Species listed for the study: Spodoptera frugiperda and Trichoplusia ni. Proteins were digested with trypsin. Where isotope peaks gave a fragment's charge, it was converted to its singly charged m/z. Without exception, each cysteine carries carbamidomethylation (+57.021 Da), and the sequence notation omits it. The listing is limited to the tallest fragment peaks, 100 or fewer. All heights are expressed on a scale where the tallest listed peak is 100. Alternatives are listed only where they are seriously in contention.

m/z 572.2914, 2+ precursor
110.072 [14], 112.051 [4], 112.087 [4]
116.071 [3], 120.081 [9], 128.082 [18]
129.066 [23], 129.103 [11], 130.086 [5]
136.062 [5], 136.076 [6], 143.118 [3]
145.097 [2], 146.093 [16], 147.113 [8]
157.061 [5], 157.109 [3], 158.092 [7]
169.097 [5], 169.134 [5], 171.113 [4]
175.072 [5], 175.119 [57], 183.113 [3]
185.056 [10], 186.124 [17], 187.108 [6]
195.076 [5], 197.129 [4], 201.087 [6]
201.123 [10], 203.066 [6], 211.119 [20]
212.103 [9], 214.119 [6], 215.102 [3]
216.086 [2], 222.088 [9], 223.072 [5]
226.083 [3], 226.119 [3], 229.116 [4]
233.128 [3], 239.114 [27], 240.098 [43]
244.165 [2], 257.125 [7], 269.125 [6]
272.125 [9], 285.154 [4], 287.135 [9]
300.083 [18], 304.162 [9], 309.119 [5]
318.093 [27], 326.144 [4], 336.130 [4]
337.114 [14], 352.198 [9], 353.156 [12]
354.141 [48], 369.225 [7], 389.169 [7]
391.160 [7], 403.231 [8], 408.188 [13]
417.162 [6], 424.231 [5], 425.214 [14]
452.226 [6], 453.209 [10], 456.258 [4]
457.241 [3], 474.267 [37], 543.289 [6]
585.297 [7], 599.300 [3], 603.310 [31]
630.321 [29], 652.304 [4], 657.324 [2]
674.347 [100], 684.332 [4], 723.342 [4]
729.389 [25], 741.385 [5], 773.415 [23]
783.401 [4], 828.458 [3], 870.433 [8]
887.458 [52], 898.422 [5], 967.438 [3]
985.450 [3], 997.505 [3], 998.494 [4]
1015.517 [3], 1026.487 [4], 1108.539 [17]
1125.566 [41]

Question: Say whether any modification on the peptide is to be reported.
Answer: None.

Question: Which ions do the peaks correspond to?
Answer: y1 +R (175.119), y2 +E (304.162), y3 +V (403.231), y4 +A (474.267), y5 +E (603.310), y6 +A (674.347), y7 +V (773.415), y8 +N (887.458), y9 +Q (1015.517), b2 +QQ (257.125), y1-H2O (157.109), y1-NH3 (158.092), y2-NH3 (287.135), y4-H2O (456.258), y4-NH3 (457.241), y5-H2O (585.297), y6-NH3 (657.324), y8-NH3 (870.433), y9-H2O (997.505), y9-NH3 (998.494), b2-H2O (239.114), b2-NH3 (240.098), b3-H2O (353.156), b3-NH3 (354.141), b4-H2O (452.226), b4-NH3 (453.209), b6-H2O (652.304), b7-H2O (723.342), VA-CO internal (143.118), VA internal (171.113), NV-CO internal (186.124), AE internal (201.087), NV internal (214.119), AEA internal (272.125), NVA internal (285.154), Imm-R-NH3 (112.087)

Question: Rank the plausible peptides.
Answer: QQNVAEAVER - near certain

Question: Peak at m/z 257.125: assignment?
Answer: The ion observed at m/z 257.125 is b2. It represents the first 2 residues (QQ), charge 1+.